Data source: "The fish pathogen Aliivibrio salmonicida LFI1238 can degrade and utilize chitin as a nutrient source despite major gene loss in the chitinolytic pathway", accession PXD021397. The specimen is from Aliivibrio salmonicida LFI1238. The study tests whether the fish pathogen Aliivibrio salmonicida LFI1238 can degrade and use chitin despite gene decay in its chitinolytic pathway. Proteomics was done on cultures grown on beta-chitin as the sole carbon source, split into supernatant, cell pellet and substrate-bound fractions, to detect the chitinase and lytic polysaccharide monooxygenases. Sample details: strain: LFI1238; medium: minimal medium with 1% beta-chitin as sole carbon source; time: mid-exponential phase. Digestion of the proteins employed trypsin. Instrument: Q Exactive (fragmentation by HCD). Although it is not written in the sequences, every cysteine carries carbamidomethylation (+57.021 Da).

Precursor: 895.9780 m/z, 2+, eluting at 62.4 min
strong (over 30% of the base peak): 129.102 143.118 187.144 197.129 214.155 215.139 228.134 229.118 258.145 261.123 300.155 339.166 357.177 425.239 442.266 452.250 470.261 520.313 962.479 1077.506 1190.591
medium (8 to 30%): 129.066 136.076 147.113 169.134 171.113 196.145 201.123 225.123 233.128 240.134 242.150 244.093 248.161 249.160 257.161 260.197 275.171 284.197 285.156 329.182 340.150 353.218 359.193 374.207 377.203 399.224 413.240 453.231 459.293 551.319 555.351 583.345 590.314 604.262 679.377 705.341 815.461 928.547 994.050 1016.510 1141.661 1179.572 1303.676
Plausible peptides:
  TIINGLYSDFFPYLK - fairly confident, 90%
PTMs: none
Chemical formula: C88H127N17O23
Calculated monoisotopic mass: 1789.9291 Da
Precursor mass error: +6.9 ppm
Protein: Iron ion ABC transporter, periplasmic component (VSAL_p320_27, B6ET68)
Species: Aliivibrio salmonicida
Residues the ladder does not order: T1-I2, I3-N4, G5-L6, S8-F11, P12-Y13
Peaks accounted for:
187.144 a2
520.313 y4
197.129 b2-18
215.139 b2
129.102 y1-18
425.239 b4-17
442.266 b4
285.156 int. ING
147.113 y1
136.076 imm Y
1179.572 y9
374.207 int. PYL
260.197 y2
1016.510 y8
Apparently also in the isolation window: QIDLVQPYIDDLKNVINIEAIQK [z=3] - b2 242.150, y2 275.171, b3 357.177, y4 459.293, b4 470.261, y7 815.461, y8 928.547, y10 1141.661